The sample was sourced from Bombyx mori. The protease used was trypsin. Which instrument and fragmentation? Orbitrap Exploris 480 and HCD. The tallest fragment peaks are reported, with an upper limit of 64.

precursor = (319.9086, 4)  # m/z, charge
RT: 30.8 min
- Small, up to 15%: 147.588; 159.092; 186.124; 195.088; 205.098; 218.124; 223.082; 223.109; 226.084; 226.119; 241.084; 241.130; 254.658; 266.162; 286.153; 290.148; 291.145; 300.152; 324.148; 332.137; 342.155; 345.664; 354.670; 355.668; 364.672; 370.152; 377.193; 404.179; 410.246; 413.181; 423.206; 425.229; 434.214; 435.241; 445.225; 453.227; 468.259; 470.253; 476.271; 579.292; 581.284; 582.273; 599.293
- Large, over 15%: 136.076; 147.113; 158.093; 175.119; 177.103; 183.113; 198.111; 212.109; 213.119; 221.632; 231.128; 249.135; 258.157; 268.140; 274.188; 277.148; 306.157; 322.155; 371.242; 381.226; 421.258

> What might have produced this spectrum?
KHGFEENLM[+15.9949]R (very high, 99%)

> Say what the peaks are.
175.119 y1; 322.155 y2; 435.241 y3; 218.124 y3²⁺; 266.162 b2; 470.253 b4; 599.293 b5; 300.152 b5²⁺; 364.672 b6²⁺; 158.093 y1-NH3; 258.157 y2-CH4SO; 371.242 y3-CH4SO; 186.124 y3-CH4SO²⁺; 249.135 b2-NH3; 306.157 b3-NH3; 453.227 b4-NH3; 581.284 b5-H2O; 582.273 b5-NH3; 291.145 b5-H2O²⁺; 355.668 b6-H2O²⁺; 413.181 b7-NH3²⁺; 342.155 int HGF

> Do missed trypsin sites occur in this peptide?
Yes, 1; the enzyme did not cut after K1.

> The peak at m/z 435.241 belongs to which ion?
m/z 435.241 corresponds to y3, i.e. the last 3 residues (LMR), charge 1+.